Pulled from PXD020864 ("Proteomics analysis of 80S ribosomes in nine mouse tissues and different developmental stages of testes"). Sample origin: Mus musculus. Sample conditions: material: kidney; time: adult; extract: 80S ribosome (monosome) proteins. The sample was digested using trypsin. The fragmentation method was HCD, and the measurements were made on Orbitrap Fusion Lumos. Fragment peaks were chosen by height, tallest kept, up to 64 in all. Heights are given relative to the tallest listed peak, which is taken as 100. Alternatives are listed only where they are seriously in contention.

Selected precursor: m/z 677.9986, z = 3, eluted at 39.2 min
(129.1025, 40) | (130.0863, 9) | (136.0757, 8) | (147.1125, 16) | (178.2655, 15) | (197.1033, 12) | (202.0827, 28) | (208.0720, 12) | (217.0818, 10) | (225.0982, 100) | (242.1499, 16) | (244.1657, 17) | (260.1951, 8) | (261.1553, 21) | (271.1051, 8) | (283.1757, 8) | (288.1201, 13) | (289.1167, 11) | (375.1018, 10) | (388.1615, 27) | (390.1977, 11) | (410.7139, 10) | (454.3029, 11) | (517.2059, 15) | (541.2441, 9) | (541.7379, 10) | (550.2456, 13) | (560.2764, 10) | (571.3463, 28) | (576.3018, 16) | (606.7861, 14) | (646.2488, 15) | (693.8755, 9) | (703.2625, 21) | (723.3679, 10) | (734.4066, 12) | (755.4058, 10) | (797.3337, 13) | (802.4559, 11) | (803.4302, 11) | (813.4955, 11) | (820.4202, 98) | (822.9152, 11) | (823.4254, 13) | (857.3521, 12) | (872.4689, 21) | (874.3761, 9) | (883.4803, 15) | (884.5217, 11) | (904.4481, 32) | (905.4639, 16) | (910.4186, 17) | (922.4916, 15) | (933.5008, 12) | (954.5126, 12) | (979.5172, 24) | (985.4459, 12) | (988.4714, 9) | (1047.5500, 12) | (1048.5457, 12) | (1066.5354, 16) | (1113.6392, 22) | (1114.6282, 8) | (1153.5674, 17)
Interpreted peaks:
147.1125 → y1 +K
261.1553 → y2 +N
390.1977 → y3 +E
576.3018 → y5 +SV
723.3679 → y6 +F
820.4202 → y7 +P
410.7139 → y7^2
933.5008 → y8 +L
1047.5500 → y9 +N
693.8755 → y13^2
822.9152 → y15^2 +EE
904.4481 → y16^2 +Y
225.0982 → b2 +SH
388.1615 → b3 +Y
517.2059 → b4 +E
646.2488 → b5 +E
703.2625 → b6 +G
857.3521 → b8 +PG
985.4459 → b9 +K
550.2456 → b10^2 +N
606.7861 → b11^2 +L
129.1025 → y1-H2O
130.0863 → y1-NH3
541.2441 → b10-H2O^2
541.7379 → b10-NH3^2
197.1033 → a2
283.1757 → internal-PGK
136.0757 → immonium Y
1048.5457 → y9 13C
Top hit: SHYEEGPGKNLPFSVENK (99%)
Molecular formula: C90H134N24O30 | Precursor mass error: +2.1 ppm | Matched intensity: 55% | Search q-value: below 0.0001 | Protein: Cytochrome c oxidase subunit 7C, mitochondrial (Cox7c, P17665) | Protein positions: 17-34 | Protein's organism: Mus musculus | Precursor neutral mass: 2030.974 Da | Stretches of unproven order: S1-H2, P7-G8, S14-V15